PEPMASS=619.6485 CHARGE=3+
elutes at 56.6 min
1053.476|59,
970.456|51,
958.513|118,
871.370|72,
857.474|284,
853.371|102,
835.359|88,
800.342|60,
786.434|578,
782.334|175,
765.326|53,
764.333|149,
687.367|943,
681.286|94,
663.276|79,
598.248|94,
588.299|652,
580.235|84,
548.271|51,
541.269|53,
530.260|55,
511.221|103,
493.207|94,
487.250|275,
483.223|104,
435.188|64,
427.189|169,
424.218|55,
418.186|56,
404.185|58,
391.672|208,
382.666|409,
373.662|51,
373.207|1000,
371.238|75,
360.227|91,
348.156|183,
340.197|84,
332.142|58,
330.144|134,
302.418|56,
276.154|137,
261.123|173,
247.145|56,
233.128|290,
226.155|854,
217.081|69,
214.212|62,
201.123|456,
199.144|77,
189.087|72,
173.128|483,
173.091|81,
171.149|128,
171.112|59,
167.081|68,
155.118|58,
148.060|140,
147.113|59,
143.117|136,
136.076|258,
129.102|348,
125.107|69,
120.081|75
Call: LSPYSYSTTAVVTNPKE, probability 0.99
PTMs: none
Calculated monoisotopic mass: 1855.9204 Da
Explained intensity: 70%
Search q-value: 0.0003
Protein: Transthyretin (TTR, P02766)
Residues: 131-147
Neutral mass: 1855.924 Da
Cleavage: one end was not made by the enzyme
Peak identities: y1 +E 148.060 | y2 +K 276.154 | y3 +P 373.207 | y4 +N 487.250 | y5 +T 588.299 | y6 +V 687.367 | y7 +V 786.434 | y8 +A 857.474 | y9 +T 958.513 | b2 +LS 201.123 | b5 +PYS 548.271 | b5-H2O 530.260 | a2 173.128 | internal-AV-CO 143.117 | internal-AV 171.112 | internal-VV-CO 171.149 | internal-TA 173.091 | internal-ST 189.087 | internal-VV 199.144 | internal-PK 226.155 | internal-PY-CO 233.128 | internal-PY 261.123 | internal-SPY-H2O 330.144 | internal-NPK 340.197 | internal-SPY 348.156 | internal-SPYS 435.188 | internal-PYSY 511.221 | internal-PYSYS 598.248 | immonium Y 136.076

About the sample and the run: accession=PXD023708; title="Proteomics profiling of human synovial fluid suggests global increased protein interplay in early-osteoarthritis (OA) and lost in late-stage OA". The sample material stems from Homo sapiens. Conditions of this sample: material: synovial fluid; clinical group: knee osteoarthritis. Proteins were proteolysed with trypsin. Run on Q Exactive HF-X, fragmented with HCD.